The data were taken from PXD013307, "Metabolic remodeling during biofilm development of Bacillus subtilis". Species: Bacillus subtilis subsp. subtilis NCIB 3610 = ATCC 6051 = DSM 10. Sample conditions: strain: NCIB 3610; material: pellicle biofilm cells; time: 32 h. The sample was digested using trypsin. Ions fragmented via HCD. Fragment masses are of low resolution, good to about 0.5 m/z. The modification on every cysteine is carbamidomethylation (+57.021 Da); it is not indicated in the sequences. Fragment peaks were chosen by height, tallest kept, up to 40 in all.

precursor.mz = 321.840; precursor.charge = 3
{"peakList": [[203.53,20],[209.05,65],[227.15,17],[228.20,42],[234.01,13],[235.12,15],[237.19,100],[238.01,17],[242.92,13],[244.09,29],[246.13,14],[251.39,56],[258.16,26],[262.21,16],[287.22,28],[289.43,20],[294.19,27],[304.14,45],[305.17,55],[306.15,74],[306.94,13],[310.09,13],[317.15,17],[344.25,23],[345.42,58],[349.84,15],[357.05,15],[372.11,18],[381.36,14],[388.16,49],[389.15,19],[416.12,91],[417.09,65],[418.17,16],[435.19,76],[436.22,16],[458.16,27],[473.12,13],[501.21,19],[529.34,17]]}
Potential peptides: {"SRTALEMR": 0.95}
Chemical formula: C38H70N14O13S
Monoisotopic mass: 962.4967 Da
Cleavages seen: 5 of 7
Protein match: Large ribosomal subunit protein uL13 (rplM, P70974)
Protein's organism: Bacillus subtilis
Marked peaks:
b4^2: 209.05
b2-17: 227.15
b2: 244.09
y2: 306.15
y5^2: 310.09
a3: 317.15
b4: 416.12
y3: 435.19
y3+i: 436.22
b5: 529.34